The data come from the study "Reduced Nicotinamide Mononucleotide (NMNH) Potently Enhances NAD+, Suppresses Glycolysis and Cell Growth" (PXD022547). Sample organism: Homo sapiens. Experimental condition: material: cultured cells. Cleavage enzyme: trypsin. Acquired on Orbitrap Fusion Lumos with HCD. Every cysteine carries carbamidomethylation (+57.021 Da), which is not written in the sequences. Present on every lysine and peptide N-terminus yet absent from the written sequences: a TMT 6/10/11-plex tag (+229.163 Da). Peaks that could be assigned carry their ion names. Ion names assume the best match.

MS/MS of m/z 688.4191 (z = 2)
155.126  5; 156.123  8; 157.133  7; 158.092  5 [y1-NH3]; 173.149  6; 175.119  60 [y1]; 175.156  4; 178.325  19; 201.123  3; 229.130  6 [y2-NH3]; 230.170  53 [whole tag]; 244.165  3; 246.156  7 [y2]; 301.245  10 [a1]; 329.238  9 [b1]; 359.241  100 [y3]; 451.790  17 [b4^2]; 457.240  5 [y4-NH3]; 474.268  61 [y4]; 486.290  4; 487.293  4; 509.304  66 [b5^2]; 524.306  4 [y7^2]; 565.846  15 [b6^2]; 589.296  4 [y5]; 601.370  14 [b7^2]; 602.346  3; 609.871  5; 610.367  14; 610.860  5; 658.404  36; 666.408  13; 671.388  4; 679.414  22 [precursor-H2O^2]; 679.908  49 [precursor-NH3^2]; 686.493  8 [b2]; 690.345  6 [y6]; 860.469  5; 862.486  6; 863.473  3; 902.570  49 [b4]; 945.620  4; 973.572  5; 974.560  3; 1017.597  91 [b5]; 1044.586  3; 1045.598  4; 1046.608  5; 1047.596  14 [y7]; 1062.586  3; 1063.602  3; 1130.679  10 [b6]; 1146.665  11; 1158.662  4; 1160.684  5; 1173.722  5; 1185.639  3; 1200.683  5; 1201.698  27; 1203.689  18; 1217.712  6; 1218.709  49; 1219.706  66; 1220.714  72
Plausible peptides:
  VKTDDIAR, 99%
PTMs: only the fixed ones | Monoisotopic mass: 1374.8237 Da | Precursor mass error: -0.0 ppm | Bond coverage: 7 of 7 | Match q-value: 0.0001 | Protein match: Protein FAM98B (FAM98B, Q52LJ0) | Residues: 244-251 | Neutral mass: 1374.824 Da